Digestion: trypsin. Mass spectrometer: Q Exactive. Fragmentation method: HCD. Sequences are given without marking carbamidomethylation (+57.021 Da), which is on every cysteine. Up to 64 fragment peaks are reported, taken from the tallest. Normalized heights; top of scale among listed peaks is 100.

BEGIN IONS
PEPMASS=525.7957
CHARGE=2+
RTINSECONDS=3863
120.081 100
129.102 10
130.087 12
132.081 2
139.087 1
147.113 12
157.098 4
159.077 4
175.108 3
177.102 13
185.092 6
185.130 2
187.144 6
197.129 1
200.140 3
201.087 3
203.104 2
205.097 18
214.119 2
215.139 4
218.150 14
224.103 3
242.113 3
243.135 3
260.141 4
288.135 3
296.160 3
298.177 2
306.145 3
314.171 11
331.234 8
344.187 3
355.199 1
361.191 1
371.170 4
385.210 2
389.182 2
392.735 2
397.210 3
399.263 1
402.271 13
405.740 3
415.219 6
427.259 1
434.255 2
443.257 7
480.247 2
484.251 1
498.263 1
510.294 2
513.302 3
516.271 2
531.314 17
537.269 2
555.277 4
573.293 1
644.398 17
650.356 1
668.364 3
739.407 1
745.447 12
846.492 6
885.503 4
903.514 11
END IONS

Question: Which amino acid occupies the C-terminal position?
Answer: Lysine (K)

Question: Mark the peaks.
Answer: 147.11 [y1 +K] | 218.15 [y2 +A] | 331.23 [y3 +L] | 402.27 [y4 +A] | 531.31 [y5 +E] | 644.40 [y6 +I] | 745.45 [y7 +T] | 846.49 [y8 +T] | 903.51 [y9 +G] | 205.10 [b2 +FG] | 306.15 [b3 +T] | 129.10 [y1-H2O] | 130.09 [y1-NH3] | 200.14 [y2-H2O] | 513.30 [y5-H2O] | 885.50 [y9-H2O] | 443.26 [y9-H2O^2] | 288.14 [b3-H2O] | 389.18 [b4-H2O] | 177.10 [a2] | 159.08 [internal GT] | 175.11 [internal TT-CO] | 185.09 [internal TT-H2O] | 185.13 [internal AL] | 187.14 [internal TI-CO] | 197.13 [internal TI-H2O] | 201.09 [internal EA] | 203.10 [internal TT] | 215.14 [internal TI] | 243.14 [internal IE] | 296.16 [internal IEA-H2O] | 314.17 [internal IEA] | 385.21 [internal EALA] | 415.22 [internal TIEA] | 427.26 [internal IEAL] | 120.08 [imm F]

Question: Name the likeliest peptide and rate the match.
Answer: FGTTIEALAK (confidence 99%)

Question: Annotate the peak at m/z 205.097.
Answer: The peak at m/z 205.097 is b2: the first 2 residues (FG), charge 1+.